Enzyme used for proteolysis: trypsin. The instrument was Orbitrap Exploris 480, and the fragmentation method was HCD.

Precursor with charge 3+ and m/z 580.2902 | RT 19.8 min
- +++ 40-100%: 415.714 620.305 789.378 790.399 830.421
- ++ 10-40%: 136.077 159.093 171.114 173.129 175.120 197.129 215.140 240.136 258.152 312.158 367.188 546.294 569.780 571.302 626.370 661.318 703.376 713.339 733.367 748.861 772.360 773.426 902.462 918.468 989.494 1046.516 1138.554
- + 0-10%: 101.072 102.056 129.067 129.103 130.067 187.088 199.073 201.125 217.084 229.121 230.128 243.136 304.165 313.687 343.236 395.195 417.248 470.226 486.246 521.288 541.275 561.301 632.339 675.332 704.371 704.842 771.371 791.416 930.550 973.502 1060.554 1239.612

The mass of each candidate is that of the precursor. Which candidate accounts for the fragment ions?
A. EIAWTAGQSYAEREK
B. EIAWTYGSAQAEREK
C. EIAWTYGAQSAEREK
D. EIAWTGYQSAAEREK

Answer: D

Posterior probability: 0.99
Peak annotations: 101.072 (Q immonium), 102.056 (a1), 129.103 (y1-H2O), 130.067 (y2-NH3²⁺), 136.077 (Y immonium), 159.093 (W immonium), 215.140 (a2), 243.136 (b2), 541.275 (y9²⁺), 561.301 (y4), 569.780 (y10²⁺), 620.305 (y11²⁺), 632.339 (y5), 703.376 (y6), 713.339 (y12²⁺), 748.861 (y13²⁺), 918.468 (y8), 1138.554 (y10), 1239.612 (y11)